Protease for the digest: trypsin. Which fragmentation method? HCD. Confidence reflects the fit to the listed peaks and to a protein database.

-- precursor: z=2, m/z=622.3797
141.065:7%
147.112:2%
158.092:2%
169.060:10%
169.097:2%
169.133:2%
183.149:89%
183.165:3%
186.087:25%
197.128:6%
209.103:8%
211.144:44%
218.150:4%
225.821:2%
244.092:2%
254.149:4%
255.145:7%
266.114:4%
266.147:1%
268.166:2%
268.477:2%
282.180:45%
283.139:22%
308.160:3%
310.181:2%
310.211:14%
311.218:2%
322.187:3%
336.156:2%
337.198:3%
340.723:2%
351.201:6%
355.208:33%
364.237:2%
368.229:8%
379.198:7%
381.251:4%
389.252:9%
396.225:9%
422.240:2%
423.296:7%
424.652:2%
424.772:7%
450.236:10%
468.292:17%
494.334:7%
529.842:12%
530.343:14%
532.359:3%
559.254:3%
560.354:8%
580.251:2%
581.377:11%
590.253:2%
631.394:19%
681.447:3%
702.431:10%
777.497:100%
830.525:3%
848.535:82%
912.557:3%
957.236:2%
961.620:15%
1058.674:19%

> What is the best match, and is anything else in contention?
{"ANPIAPVIIHAK": "secure"}

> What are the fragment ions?
147.11: y1, 218.15: y2, 355.21: y3, 468.29: y4, 581.38: y5, 340.72: y6^2, 777.50: y7, 389.25: y7^2, 848.54: y8, 424.77: y8^2, 961.62: y9, 1058.67: y10, 529.84: y10^2, 186.09: b2, 283.14: b3, 396.23: b4, 337.20: y3-H2O, 169.06: b2-NH3, 266.11: b3-NH3, 379.20: b4-NH3, 450.24: b5-NH3, 158.09: a2, 255.15: a3, 368.23: a4, 169.10: AP internal, 169.13: PV-CO internal, 183.15: PI-CO internal, 197.13: PV internal, 209.10: HA internal, 211.14: PI internal, 268.17: APV internal, 282.18: PIA internal, 310.21: PVI internal, 322.19: IHA internal, 381.25: IAPV internal, 423.30: PVII internal, 560.35: PVIIH internal, 631.39: PVIIHA internal, 530.34: y10^2 M+1